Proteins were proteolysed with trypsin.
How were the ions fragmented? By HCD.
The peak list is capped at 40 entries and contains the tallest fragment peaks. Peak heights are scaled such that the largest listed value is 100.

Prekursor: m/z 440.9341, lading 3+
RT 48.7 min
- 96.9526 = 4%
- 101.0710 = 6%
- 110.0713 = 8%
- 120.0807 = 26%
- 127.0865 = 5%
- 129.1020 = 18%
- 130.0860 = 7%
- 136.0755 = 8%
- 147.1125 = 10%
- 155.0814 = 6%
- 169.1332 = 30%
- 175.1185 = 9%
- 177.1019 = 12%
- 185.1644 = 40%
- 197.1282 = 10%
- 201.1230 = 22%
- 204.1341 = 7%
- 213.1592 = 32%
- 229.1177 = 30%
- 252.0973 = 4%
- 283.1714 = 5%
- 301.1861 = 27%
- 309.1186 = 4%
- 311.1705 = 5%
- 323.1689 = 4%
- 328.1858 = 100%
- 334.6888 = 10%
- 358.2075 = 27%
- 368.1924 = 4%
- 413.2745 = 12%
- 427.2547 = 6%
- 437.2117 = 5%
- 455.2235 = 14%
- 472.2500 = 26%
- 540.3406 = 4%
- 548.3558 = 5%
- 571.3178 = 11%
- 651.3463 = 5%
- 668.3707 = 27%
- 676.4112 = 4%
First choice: LVDLVIPVNGPGK
Chance of being right: 99%
PTMs: none; Calculated mass: 1319.7813 Da; Mass error: -0.6 ppm; Bonds covered: 10 of 12; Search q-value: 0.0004; Neutral mass: 1319.780 Da
Peak identities: {"internal GP-CO": 127.09, "y1-H2O": 129.10, "y1-NH3": 130.09, "y1": 147.11, "internal GP": 155.08, "internal PV-CO": 169.13, "a2": 185.16, "internal PV": 197.13, "internal DL-CO": 201.12, "y2": 204.13, "b2": 213.16, "internal DL": 229.12, "y3": 301.19, "internal PVN": 311.17, "b3": 328.19, "y7 2+": 334.69, "y4": 358.21, "internal PVNG": 368.19, "internal VDLV": 427.25, "y5-NH3": 455.22, "y5": 472.25, "b5": 540.34, "y6": 571.32, "y7-NH3": 651.35, "y7": 668.37}